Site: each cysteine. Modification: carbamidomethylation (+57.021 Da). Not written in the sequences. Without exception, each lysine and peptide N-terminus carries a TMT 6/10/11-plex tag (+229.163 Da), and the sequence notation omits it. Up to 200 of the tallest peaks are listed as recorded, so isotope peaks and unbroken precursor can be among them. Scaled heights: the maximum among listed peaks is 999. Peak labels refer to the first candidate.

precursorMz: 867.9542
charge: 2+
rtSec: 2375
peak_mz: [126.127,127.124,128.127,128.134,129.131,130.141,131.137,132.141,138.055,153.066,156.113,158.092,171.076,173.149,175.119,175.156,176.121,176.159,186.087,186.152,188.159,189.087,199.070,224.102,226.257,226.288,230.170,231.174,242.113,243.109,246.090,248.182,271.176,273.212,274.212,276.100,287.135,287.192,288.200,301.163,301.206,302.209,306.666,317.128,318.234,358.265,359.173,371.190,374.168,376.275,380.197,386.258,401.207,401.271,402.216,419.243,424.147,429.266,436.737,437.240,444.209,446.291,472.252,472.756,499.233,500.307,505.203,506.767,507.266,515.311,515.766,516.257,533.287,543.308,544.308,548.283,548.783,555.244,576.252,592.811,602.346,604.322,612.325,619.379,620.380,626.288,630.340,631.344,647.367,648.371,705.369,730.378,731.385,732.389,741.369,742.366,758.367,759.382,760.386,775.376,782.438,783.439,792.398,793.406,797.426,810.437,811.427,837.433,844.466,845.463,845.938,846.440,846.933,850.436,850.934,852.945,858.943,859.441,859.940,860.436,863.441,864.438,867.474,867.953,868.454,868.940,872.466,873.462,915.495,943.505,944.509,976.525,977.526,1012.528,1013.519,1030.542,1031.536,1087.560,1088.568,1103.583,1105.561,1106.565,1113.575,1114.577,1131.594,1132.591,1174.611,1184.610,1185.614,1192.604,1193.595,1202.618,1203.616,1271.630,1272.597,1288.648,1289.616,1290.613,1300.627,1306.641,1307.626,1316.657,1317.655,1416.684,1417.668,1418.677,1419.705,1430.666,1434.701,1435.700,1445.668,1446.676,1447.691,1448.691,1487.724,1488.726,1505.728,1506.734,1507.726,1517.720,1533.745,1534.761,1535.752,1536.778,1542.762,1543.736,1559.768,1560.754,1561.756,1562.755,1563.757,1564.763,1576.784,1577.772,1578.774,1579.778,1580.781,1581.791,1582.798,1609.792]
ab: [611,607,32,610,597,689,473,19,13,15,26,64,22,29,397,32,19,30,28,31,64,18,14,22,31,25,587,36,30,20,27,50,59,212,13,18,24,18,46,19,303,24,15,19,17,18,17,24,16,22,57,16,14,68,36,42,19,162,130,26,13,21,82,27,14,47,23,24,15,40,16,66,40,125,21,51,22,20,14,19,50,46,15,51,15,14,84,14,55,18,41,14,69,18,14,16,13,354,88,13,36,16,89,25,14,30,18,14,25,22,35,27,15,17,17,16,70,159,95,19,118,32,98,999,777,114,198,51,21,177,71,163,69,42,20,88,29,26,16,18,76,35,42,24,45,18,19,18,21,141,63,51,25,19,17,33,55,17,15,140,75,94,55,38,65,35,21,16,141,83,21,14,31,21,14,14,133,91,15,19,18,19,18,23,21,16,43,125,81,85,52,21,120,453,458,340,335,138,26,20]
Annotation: 175.119 = y1, 288.200 = y2, 419.243 = y3, 533.287 = y4, 604.322 = y5, 705.369 = y6, 792.398 = y7, 863.441 = y8, 976.525 = y9, 1105.561 = y10, 1192.604 = y11, 1306.641 = y12, 1434.701 = y13, 301.206 = b1, 429.266 = b2, 543.308 = b3, 630.340 = b4, 759.382 = b5, 872.466 = b6, 943.505 = b7, 1030.542 = b8, 1131.594 = b9, 1202.618 = b10, 1316.657 = b11, 1447.691 = b12, 158.092 = y1-NH3, 271.176 = y2-NH3, 402.216 = y3-NH3, 516.257 = y4-NH3, 775.376 = y7-NH3, 1087.560 = y10-H2O, 1289.616 = y12-NH3, 1416.684 = y13-H2O, 1417.668 = y13-NH3, 612.325 = b4-H2O, 741.369 = b5-H2O, 742.366 = b5-NH3, 1012.528 = b8-H2O, 1013.519 = b8-NH3, 1113.575 = b9-H2O, 1184.610 = b10-H2O, 1430.666 = b12-NH3, 1542.762 = b13-H2O, 273.212 = a1, 401.271 = a2, 515.311 = a3, 602.346 = a4, 731.385 = a5, 844.466 = a6, 1103.583 = a9, 1419.705 = a12, 858.943 = precursor-H2O++, 859.441 = precursor-NH3++, 867.953 = precursor++, 171.076 = internal-ST-H2O, 186.087 = internal-AN, 189.087 = internal-ST, 243.109 = internal-QN, 246.090 = internal-NM, 287.135 = internal-TAN, 317.128 = internal-ANM, 359.173 = internal-NML, 374.168 = internal-STAN, 444.209 = internal-NSEL, 230.170 = intact tag, 126.127 = tag reporter, 127.124 = tag reporter, 128.127 = tag reporter, 128.134 = tag reporter, 129.131 = tag reporter, 130.141 = tag reporter, 131.137 = tag reporter, 132.141 = tag reporter isotope, 176.121 = y1 isotope, 231.174 = intact tag isotope, 274.212 = a1 isotope, 302.209 = b1 isotope, 544.308 = b3 isotope, 631.344 = b4 isotope, 732.389 = a5 isotope, 760.386 = b5 isotope, 793.406 = y7 isotope, 845.463 = a6 isotope, 859.940 = precursor-NH3++ isotope, 860.436 = precursor-NH3++ 2nd isotope, 864.438 = y8 isotope, 868.454 = precursor++ isotope, 873.462 = b6 isotope, 944.509 = b7 isotope, 977.526 = y9 isotope, 1031.536 = b8 isotope, 1088.568 = y10-H2O isotope, 1106.565 = y10 isotope, 1114.577 = b9-H2O isotope, 1132.591 = b9 isotope, 1185.614 = b10-H2O isotope, 1203.616 = b10 isotope, 1290.613 = y12-NH3 isotope, 1317.655 = b11 isotope, 1418.677 = y13-NH3 isotope, 1435.700 = y13 isotope, 1448.691 = b12 isotope
Peptide matches:
#1 AQNSELASTANMLR (99%)
Elemental formula: C68[13C]4H124N21[15N]O25S | Cleavages seen: 13 of 13 | Source protein: Transcription factor Jun (JUN, P05412) | Protein positions: 289-302 | Protein's organism: Homo sapiens | Order not fixed by the main ion series: none

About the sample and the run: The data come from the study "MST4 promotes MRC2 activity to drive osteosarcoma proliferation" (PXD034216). Sample origin: Homo sapiens. Sample details: strain: SaOS-2; material: osteosarcoma cells; tmt mix: MST4 overexpression and empty vector control, three replicates each. The proteins underwent trypsin digestion. Setup: Orbitrap Fusion, HCD.